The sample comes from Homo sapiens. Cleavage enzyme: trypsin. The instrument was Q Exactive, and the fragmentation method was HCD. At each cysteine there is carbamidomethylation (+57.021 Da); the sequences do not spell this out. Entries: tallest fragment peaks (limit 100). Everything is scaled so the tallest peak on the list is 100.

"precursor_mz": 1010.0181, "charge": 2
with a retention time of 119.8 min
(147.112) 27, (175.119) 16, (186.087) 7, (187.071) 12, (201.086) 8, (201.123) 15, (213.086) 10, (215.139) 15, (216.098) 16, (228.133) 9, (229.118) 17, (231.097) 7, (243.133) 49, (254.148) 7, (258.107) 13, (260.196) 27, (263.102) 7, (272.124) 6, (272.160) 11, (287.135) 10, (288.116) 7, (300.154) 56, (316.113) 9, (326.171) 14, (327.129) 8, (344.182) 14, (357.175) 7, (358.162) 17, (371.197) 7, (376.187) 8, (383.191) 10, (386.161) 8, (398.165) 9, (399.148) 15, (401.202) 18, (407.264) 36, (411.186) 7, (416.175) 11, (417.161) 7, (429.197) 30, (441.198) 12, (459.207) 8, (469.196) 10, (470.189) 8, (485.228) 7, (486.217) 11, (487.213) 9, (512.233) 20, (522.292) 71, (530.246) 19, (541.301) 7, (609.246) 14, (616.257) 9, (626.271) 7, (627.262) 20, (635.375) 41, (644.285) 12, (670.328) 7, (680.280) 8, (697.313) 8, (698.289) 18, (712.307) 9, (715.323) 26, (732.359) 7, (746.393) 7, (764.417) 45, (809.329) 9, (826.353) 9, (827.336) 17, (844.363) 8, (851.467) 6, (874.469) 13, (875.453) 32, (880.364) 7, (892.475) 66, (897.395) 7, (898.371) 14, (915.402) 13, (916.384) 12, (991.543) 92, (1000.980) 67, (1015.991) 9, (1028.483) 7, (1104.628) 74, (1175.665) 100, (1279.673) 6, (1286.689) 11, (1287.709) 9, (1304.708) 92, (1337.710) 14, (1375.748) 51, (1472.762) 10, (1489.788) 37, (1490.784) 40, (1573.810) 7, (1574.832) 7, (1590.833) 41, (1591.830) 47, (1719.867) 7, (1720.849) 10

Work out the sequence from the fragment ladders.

Precursor m/z 1010.0181, charge 2+, neutral mass 2018.022 Da.

Reading from the C-terminal end, the y series starts at water plus a proton (19.018):
y1 147.112: +128.094 = K
y2 260.196: +113.084 = L/I
y3 407.264: +147.068 = F
y4 522.292: +115.028 = D
y5 635.375: +113.083 = L/I
y6 764.417: +129.042 = E
y7 892.475: +128.058 = Q
y8 991.543: +99.068 = V
y9 1104.628: +113.085 = L/I
y10 1175.665: +71.037 = A
y11 1304.708: +129.043 = E
y12 1375.748: +71.040 = A
y13 1489.788: +114.040 = N
y14 1590.833: +101.045 = T
y15 1719.867: +129.034 = E
The gap from the last y ion to the whole peptide (MH+) is 299.16, which corresponds to a gap consistent with L/I + W

We read the b series from the N-terminus, starting from a proton (1.007):
b? 187.071: +186.064 = a gap consistent with W, or A + D, or E + G
b? 300.154: +113.083 = L/I
b? 429.197: +129.043 = E
b? 530.246: +101.049 = T
b? 644.285: +114.039 = N
b? 715.323: +71.038 = A
b? 844.363: +129.040 = E
b? 915.402: +71.039 = A
b? 1028.483: +113.081 = L/I

These singly charged ions give only part of the sequence: [gap 186.064]LETNAEALVQELDFLK. Mass does not tell L from I, so L stands for either.

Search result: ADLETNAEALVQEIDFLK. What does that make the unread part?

186.064 = AD (calculated 186.064)
Its calculated mass is 2018.021 Da, and the precursor gives 2018.022.

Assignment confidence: 99%
Marked peaks: y10 (1175.665) | y11 (1304.708) | y8 (991.543) | y9 (1104.628) | y4 (522.292) | y7 (892.475) | b3 (300.154) | y12 (1375.748) | LE internal (243.133) | y14 iso1 (1591.830) | y6 (764.417) | y14 (1590.833) | y5 (635.375) | y13 iso1 (1490.784) | y13 (1489.788) | y3 (407.264) | y7-NH3 (875.453) | b4 (429.197) | y1 (147.112) | y2 (260.196) | b7 (715.323) | b5-H2O (512.233) | b6-NH3 (627.262) | b5 (530.246) | a4 (401.202) | DL internal (229.118) | DLE internal (358.162) | b8-NH3 (827.336) | TN internal (216.098) | LE-CO internal (215.139) | DL-CO internal (201.123) | LET-H2O internal (326.171) | LET internal (344.182) | b9-NH3 (898.371) | b9 (915.402) | QE internal (258.107) | y7-H2O (874.469) | b2 (187.071) | b6 (644.285) | QEID internal (486.217) | ETNA internal (416.175) | y11-H2O (1286.689) | a3 (272.160) | ET-H2O internal (213.086) | TNA internal (287.135) | y13-NH3 (1472.762) | b8-H2O (826.353) | VQ internal (228.133) | b8 (844.363) | DLET internal (459.207) | AE internal (201.086) | IDF internal (376.187) | b7-H2O (697.313) | b10 (1028.483) | y15 (1719.867) | NA internal (186.087) | VQE internal (357.175) | y14-NH3 (1573.810) | DF internal (263.102) | ET internal (231.097) | b4-H2O (411.186) | b9-H2O (897.395) | b6-H2O (626.271) | AEA internal (272.124)